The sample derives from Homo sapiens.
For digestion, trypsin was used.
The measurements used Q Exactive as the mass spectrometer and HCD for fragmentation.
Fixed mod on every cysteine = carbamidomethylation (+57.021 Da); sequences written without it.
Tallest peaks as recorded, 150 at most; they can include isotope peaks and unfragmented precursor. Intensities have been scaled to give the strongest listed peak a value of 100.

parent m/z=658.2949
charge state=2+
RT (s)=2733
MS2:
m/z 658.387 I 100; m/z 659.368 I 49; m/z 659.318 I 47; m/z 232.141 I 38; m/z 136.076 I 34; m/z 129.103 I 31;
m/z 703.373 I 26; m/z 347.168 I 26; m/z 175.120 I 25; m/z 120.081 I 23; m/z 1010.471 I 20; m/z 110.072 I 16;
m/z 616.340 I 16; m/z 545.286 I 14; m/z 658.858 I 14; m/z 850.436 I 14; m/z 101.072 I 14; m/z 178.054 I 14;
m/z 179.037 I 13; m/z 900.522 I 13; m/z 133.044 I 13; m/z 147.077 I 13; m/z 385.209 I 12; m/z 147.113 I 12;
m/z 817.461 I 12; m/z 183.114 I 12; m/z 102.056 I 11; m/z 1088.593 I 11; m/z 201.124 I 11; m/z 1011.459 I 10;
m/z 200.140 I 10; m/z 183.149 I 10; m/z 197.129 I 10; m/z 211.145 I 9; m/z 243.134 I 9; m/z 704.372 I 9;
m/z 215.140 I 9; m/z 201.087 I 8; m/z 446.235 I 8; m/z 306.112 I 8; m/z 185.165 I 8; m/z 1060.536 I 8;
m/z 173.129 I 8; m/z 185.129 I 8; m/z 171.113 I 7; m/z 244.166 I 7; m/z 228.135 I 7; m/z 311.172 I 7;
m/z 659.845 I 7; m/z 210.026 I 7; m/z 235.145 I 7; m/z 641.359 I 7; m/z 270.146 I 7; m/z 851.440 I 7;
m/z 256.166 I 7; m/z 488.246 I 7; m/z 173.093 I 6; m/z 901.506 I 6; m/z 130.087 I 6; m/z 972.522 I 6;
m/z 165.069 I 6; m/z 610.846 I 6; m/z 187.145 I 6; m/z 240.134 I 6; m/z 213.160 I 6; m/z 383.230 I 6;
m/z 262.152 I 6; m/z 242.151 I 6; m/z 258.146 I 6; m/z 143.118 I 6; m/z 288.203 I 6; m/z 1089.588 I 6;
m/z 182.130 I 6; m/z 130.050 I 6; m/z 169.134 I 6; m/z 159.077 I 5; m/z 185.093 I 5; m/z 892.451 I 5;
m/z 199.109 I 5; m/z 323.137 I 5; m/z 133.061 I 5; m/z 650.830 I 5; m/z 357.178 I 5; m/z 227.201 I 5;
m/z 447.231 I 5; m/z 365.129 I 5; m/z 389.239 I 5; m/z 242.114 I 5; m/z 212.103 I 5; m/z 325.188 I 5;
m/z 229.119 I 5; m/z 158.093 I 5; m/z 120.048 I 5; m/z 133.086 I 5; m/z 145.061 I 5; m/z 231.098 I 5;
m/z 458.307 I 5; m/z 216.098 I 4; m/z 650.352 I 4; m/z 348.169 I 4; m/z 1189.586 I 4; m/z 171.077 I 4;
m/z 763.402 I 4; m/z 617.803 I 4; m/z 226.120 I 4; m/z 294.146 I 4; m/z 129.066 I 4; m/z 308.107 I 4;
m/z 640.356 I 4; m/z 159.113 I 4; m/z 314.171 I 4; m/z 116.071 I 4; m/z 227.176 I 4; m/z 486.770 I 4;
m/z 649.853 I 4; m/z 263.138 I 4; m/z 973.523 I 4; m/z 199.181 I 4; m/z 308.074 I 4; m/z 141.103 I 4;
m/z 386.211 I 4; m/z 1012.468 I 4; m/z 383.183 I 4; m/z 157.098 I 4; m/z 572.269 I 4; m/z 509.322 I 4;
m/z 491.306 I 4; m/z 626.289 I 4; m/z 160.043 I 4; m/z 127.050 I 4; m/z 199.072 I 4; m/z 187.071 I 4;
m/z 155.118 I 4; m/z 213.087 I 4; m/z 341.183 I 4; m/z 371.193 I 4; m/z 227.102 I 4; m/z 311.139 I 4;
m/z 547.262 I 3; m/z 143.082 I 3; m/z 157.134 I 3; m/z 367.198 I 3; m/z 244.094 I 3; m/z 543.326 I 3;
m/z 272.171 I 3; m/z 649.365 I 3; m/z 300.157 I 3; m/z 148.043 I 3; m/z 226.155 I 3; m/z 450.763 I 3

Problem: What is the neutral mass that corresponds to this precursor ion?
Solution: The m/z less the proton mass (1.00728), all multiplied by 2, is 1314.575 Da.

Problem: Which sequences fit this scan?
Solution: TGM(ox)CFSGLVN(deam)GR
Certainty: 98%
Other candidates: none

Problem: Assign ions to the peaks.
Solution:
- 120.081: imm. F
- 133.044: imm. C(cam)
- 158.093: y1-NH3
- 159.077: b2
- 175.120: y1
- 232.141: y2
- 240.134: int SGL-H2O
- 242.114: b3-CH4SO
- 258.146: int SGL
- 300.157: y6-NH3++
- 306.112: b3
- 347.168: y3
- 348.169: y3 13C
- 385.209: int GLVN(deam)
- 386.211: int GLVN(deam) 13C
- 446.235: y4
- 616.340: y6
- 626.289: p-CH4SO++
- 703.373: y7
- 704.372: y7 13C
- 850.436: y8
- 851.440: y8 13C
- 1010.471: y9

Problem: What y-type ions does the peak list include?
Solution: y1, y2, y3, y4, y6, y7, y8 and y9.